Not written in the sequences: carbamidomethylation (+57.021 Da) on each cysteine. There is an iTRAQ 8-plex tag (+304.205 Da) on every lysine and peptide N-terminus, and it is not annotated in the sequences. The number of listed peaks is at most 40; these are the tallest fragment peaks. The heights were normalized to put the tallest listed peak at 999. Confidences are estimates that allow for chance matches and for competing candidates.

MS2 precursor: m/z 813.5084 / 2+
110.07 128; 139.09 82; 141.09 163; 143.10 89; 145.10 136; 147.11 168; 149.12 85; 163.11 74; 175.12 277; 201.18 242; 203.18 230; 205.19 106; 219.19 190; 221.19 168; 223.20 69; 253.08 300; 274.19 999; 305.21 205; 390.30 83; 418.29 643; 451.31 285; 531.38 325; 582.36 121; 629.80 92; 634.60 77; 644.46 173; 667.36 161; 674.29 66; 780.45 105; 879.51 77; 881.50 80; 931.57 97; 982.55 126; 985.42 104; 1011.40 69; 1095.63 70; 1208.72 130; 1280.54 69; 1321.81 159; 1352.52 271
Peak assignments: 390.30 a1, 418.29 b1, 451.31 y1, 531.38 b2, 582.36 y2, 644.46 b3, 881.50 y5, 931.57 b6, 982.55 y6, 1095.63 y7, 1208.72 y8
Sequences that fit:
* ILITGEIMK (confidence 99%)
Modified residues: only the fixed ones
Theoretical neutral mass: 1625.0047 Da
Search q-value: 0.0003
Protein: CREG-like beta-barrel domain-containing protein (C7M84_014712, A0A3R7QH46)
Species: Penaeus vannamei
Neutral mass: 1625.002 Da
Residues whose order the peaks leave open: G5-E6

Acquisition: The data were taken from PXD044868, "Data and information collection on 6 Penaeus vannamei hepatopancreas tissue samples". Sample species: Penaeus vannamei. The digesting enzyme was trypsin. Run on Q Exactive HF.